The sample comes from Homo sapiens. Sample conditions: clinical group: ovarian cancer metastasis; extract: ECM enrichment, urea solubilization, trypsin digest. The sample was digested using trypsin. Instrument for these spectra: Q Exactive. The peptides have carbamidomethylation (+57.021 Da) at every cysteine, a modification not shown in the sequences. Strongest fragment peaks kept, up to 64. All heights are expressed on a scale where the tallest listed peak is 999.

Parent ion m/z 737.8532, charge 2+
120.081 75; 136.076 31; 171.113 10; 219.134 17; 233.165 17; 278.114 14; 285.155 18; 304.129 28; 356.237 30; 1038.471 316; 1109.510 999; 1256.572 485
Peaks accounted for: 219.134 y2 +LS | 171.113 b2 +VA | 285.155 b3 +N | 1038.471 b9 | 1109.510 b10 +A | 1256.572 b11 +F | 120.081 F immonium
Peptide call: VANILHDDCAFLS [probable, 90%]
PTMs: only the fixed ones
Chemical formula: C64H99N17O21S
Precursor mass error: -0.2 ppm
Intensity explained: 94%
Bonds covered: 5 of 12
Organism: Homo sapiens
Observed mass: 1473.692 Da
Residues whose order the peaks leave open: V1-A2, I4-C9, L12-S13